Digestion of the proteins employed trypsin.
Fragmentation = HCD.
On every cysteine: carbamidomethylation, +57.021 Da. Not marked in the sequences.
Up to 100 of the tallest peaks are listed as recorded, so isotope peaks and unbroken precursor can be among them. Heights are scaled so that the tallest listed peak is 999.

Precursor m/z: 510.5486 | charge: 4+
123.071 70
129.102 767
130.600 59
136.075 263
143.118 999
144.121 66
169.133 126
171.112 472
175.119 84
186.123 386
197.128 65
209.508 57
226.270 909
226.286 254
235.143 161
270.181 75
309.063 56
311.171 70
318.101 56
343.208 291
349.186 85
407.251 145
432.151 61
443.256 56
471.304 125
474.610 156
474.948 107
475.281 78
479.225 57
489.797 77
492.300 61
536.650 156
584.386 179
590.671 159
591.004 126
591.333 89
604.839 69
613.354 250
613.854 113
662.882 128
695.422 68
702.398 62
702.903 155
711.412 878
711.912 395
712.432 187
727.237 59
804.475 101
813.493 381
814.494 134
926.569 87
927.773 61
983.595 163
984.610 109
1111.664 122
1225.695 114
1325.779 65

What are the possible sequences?
GIVYGKPVNQGITQLKPAR [high, 99%]

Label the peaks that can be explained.
136.075 immonium Y; 143.118 a2; 144.121 a2 isotope; 169.133 int(PV-CO); 171.112 b2; 175.119 y1; 186.123 int(GK); 197.128 int(PV); 270.181 b3; 311.171 int(PVN); 343.208 y3; 349.186 int(YGK); 407.251 y7 2+; 443.256 y16 4+; 471.304 y4; 474.610 y13 3+; 474.948 y13 3+ isotope; 475.281 y13 3+ 2nd isotope; 492.300 y9 2+; 584.386 y5; 590.671 y16 3+; 591.004 y16 3+ isotope; 591.333 y16 3+ 2nd isotope; 604.839 b12-H2O 2+; 613.354 y11 2+; 613.854 y11 2+ isotope; 662.882 y12 2+; 695.422 y6-NH3; 702.398 y13-H2O 2+; 702.903 y13-NH3 2+; 711.412 y13 2+; 711.912 y13 2+ isotope; 813.493 y7; 814.494 y7 isotope; 926.569 y8; 983.595 y9; 1111.664 y10; 1225.695 y11